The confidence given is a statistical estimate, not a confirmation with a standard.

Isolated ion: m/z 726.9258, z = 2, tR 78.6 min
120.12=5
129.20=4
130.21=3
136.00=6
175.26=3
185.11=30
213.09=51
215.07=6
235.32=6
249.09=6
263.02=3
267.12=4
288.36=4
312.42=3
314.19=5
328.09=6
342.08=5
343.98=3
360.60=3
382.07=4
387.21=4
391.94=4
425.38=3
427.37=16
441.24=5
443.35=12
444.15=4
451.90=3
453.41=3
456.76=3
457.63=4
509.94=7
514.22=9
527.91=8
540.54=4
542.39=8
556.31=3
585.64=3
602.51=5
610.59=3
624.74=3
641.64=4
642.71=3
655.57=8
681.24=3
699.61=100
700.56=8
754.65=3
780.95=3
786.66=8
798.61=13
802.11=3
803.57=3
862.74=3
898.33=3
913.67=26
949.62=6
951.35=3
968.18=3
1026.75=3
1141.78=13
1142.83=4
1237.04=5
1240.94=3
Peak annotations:
mz,ion
175.26,y1 +R
288.36,y2 +I
602.51,y5 +QSV
699.61,y6 +P
798.61,y7 +V
913.67,y8 +D
1026.75,y9 +L
514.22,y9^2
1141.78,y10 +D
1240.94,y11 +V
312.42,b3 +IVV
427.37,b4 +D
540.54,b5 +L
655.57,b6 +D
754.65,b7 +V
185.11,a2
700.56,y6 iso1
1142.83,y10 iso1
Match: IVVDLDVPQSVIR (high, 99%)
Modified residues: none
Molecular formula: C65H113N17O20
Monoisotopic mass: 1451.8348 Da
Precursor mass error: +1.6 ppm
Bond coverage: 9 of 12
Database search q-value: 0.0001
Order not shown by the fragments: I1-V2, Q9-V11

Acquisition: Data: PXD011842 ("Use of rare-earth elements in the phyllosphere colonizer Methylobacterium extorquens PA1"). Taxonomy: Methylorubrum extorquens PA1. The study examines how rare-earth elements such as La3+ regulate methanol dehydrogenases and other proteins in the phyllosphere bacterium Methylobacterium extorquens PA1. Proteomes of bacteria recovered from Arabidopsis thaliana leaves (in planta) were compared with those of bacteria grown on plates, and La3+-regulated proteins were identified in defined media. Sample conditions: strain: PA1; material: bacterial cells. Protease used: trypsin. MS/MS on Orbitrap Fusion, fragmentation by HCD. Fragments were measured at unit resolution, so match them within 0.5 m/z.